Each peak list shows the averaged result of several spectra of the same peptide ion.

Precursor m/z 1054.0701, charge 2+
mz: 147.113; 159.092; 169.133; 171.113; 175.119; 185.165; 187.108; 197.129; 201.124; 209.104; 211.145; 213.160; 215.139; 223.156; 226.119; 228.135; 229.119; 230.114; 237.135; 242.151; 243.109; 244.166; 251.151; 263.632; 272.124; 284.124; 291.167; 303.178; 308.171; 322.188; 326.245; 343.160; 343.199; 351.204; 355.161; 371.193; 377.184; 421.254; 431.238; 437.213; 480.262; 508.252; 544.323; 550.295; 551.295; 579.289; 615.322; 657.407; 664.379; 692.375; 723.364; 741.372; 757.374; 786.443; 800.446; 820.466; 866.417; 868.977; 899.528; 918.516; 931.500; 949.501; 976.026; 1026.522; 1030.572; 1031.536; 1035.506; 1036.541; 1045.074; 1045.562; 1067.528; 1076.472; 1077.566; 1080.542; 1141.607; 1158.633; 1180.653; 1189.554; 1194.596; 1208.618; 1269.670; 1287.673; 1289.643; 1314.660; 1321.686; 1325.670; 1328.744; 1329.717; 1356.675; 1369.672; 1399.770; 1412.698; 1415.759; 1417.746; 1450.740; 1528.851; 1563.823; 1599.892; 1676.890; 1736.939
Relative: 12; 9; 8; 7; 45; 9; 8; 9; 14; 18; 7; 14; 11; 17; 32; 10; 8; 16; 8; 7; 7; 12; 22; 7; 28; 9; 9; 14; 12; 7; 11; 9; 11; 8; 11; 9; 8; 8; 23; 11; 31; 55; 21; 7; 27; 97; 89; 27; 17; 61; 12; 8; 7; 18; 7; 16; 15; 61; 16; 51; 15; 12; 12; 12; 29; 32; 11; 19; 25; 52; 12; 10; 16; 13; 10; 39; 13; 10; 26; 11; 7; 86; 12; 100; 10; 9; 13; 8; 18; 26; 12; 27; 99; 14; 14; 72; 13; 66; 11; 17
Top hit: GVDVHALKEQMLELLQQR
Chance of being right: 0.99
Mods: none
Molecular formula: C91H155N27O28S
Bond coverage: 16 of 17
Order not shown by the fragments: G1-V2
Labelled peaks: 175.119 y1+; 209.104 int. HA; 237.135 int. VH; 242.151 int. LQ; 272.124 b3+; 303.178 y2+; 308.171 int. VHA; 322.188 int. HAL; 343.199 a4+; 371.193 b4+; 421.254 int. VHAL; 431.238 y3+; 480.262 a5+; 508.252 b5+; 544.323 y4+; 551.295 a6+; 579.289 b6+; 657.407 y5+; 664.379 a7+; 692.375 b7+; 786.443 y6+; 800.446 y13++; 820.466 b8+; 868.977 y14++; 899.528 y7+; 918.516 y15++; 931.500 b9-H2O+; 949.501 b9+; 976.026 y16++; 1030.572 y8+; 1045.074 parent-H2O++; 1045.562 parent-NH3++; 1077.566 b10+; 1141.607 y9-NH3+; 1158.633 y9+; 1208.618 b11+; 1269.670 y10-H2O+; 1287.673 y10+; 1321.686 b12+; 1415.759 y11+; 1450.740 b13+; 1528.851 y12+; 1563.823 b14+; 1599.892 y13+; 1676.890 b15+; 1736.939 y14+

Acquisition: The sample under study is from Escherichia coli. Fragmentation was carried out by HCD.